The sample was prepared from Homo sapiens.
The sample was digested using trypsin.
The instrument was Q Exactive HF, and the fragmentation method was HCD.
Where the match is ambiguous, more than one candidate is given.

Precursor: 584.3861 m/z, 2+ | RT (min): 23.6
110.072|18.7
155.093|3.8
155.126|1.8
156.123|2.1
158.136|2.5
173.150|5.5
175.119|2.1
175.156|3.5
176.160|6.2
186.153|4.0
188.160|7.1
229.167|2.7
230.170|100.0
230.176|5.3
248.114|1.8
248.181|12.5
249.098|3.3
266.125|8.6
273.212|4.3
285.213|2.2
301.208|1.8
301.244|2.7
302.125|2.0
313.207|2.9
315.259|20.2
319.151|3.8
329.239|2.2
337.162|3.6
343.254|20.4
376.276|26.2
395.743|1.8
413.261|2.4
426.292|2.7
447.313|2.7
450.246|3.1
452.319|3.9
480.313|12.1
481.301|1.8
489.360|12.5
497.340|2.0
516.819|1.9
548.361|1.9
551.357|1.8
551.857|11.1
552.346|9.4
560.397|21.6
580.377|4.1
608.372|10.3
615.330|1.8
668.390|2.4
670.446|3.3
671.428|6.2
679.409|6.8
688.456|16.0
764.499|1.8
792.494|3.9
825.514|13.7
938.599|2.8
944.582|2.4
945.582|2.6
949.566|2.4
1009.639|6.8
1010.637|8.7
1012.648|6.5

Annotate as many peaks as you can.
110.07: imm(H); 230.17: whole tag; 273.21: a1; 301.21: b1; 376.28: y1; 489.36: y2; 560.40: y3; 580.38: a4; 608.37: b4; 679.41: b5; 764.50: a6; 792.49: b6

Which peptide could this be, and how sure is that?
[+229.1629]-AHLGALK[+229.1629] - probable